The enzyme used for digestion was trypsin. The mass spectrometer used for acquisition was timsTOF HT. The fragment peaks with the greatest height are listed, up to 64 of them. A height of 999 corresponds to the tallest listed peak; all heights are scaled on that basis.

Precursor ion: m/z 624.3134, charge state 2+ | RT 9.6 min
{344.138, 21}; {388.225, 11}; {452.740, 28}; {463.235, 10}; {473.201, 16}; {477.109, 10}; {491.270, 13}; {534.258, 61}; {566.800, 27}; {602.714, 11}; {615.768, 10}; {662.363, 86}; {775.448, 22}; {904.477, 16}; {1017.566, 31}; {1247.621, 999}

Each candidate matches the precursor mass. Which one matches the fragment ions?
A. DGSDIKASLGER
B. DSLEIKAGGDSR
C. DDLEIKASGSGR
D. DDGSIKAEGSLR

(C)
b and y ions matched to peaks: 1 for A, 1 for B, 11 for C and 2 for D.

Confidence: very strong
Assignments: b3 at 344.14, y8++ at 388.23, y9++ at 452.74, y5 at 463.24, b4 at 473.20, y6 at 534.26, y11++ at 566.80, y7 at 662.36, y8 at 775.45, y9 at 904.48, y10 at 1017.57, precursor at 1247.62